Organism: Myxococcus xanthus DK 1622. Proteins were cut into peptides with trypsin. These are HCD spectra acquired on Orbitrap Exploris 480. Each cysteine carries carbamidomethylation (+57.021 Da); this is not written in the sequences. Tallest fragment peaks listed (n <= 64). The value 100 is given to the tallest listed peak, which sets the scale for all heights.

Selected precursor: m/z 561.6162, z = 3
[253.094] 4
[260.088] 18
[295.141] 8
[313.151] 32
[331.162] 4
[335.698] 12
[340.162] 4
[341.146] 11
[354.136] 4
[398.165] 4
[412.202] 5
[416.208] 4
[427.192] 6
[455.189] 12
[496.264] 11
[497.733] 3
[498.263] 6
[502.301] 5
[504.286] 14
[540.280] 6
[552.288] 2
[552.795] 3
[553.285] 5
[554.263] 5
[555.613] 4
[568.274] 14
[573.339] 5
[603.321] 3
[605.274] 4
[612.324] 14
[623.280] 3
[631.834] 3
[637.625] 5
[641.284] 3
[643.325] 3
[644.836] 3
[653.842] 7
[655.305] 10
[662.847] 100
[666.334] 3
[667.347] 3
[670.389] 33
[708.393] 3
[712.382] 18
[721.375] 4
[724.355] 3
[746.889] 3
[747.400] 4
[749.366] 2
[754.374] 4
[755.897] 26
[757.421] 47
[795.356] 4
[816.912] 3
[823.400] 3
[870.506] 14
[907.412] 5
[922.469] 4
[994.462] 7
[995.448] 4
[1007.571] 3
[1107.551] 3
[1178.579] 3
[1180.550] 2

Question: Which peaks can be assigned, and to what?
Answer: 253.094 = internal DH, 260.088 = b3, 313.151 = internal SPAG, 335.698 = y7²⁺, 340.162 = internal PAGN, 341.146 = b4-H2O, 398.165 = b8-H2O²⁺, 455.189 = internal TTDH, 502.301 = y5, 504.286 = y10²⁺, 552.795 = y11-H2O²⁺, 553.285 = y11-NH3²⁺, 555.613 = p-H2O³⁺, 573.339 = y6, 603.321 = y12-H2O²⁺, 612.324 = y12²⁺, 653.842 = y13-H2O²⁺, 662.847 = y13²⁺, 670.389 = y7, 712.382 = y14²⁺, 746.889 = y15-H2O²⁺, 755.897 = y15²⁺, 757.421 = y8, 870.506 = y9, 995.448 = b10-H2O, 1007.571 = y10

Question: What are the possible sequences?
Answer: GDSVTTDHISPAGNIAK
Conf.: secure, 99%

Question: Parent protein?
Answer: Aconitate hydratase (acnA, Q1DCK3), residues 686 to 702.

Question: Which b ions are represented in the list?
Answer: b3.

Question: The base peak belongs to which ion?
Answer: m/z 662.847 is assigned as y13²⁺, that is, the last 13 residues (TTDHISPAGNIAK), charge 2+.

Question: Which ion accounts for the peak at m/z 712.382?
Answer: What appears at m/z 712.382 is y14²⁺, namely the last 14 residues (VTTDHISPAGNIAK), charge 2+.